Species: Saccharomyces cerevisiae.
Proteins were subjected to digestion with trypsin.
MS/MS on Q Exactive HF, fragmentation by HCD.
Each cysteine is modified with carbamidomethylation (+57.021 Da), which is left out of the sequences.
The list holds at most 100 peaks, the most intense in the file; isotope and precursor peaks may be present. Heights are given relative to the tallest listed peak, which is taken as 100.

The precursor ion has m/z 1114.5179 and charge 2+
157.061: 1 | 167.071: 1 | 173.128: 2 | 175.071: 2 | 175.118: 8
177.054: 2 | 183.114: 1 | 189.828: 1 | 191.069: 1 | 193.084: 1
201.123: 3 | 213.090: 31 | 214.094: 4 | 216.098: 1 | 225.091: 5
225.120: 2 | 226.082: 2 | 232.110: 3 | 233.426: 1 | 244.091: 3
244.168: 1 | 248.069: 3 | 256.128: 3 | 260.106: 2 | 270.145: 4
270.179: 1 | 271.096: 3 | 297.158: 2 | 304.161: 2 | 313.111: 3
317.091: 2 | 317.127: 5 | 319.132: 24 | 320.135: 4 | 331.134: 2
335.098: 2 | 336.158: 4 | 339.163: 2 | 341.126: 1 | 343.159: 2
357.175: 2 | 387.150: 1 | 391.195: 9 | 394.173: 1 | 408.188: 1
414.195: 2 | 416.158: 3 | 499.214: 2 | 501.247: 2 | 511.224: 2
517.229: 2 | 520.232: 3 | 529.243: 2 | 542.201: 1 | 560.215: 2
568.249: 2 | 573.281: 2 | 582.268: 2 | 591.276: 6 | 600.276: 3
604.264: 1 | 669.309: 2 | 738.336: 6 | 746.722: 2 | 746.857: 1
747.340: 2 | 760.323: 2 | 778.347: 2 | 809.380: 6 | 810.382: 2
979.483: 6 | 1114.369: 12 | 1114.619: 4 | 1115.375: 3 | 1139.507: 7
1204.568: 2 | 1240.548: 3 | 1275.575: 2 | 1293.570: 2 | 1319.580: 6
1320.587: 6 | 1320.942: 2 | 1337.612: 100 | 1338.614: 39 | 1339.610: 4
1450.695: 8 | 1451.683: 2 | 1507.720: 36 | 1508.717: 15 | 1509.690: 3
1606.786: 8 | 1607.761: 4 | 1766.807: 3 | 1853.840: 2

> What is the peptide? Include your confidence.
LSSSSCVGLPTCGLAFAESER, probability 99%

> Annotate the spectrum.
int. SS-H2O	157.061
a2	173.128
int. SS	175.071
y1	175.118
b2-H2O	183.114
b2	201.123
int. CV-CO	232.110
int. SC	248.069
int. CV	260.106
b3-H2O	270.145
int. VGL	270.179
y2	304.161
int. CVG	317.127
b4-H2O	357.175
y3	391.195
int. PTCG	416.158
y4	520.232
int. PTCGL	529.243
y5	591.276
int. PTCGLA	600.276
y12++	669.309
y6	738.336
b8-H2O	760.323
b8	778.347
y7	809.380
y7 isotope	810.382
y9	979.483
y10	1139.507
y11	1240.548
y12-H2O	1319.580
y12-H2O isotope	1320.587
y12	1337.612
y12 isotope	1338.614
y12 2nd isotope	1339.610
y13	1450.695
y14	1507.720
y14 isotope	1508.717
y15	1606.786
y16	1766.807
y17	1853.840

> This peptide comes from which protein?
Sulfite reductase [NADPH] subunit beta (MET5, P47169), residues 1295 to 1315.

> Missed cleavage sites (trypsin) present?
None were missed.

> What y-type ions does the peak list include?
y1, y2, y3, y4, y5, y6, y7, y9, y10, y11, y12, y13, y14, y15, y16 and y17.

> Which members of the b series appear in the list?
b2 and b8.